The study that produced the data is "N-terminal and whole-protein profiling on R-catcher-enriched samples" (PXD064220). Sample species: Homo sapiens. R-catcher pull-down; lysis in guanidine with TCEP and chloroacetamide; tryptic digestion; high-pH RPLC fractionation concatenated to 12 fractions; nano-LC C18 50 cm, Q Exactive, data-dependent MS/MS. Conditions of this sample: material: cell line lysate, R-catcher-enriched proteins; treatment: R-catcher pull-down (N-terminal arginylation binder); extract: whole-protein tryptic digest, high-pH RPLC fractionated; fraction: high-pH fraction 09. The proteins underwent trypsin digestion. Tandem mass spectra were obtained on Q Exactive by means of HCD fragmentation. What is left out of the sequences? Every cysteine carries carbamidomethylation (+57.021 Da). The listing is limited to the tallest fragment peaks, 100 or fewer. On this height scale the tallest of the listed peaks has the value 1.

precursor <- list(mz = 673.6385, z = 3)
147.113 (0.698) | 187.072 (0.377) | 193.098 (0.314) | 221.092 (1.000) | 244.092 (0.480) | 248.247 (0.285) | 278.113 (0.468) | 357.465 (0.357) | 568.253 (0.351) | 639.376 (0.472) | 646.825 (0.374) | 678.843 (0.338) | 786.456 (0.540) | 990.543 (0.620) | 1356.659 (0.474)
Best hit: YGGEGAESM(ox)MGFFHELLK
Posterior probability: 45%
Close rivals: YGGEGAESMM(ox)GFFHELLK, probability 45%
From protein: 2-oxoadipate dehydrogenase complex component E1 (DHTKD1, Q96HY7)
Protein positions: 190-207
Organism: Homo sapiens
Peak assignments under the best match:
147.113 y1
187.072 internal GE
193.098 a2
221.092 b2
244.092 internal GGE
278.113 b3
639.376 y5
786.456 y6
990.543 y8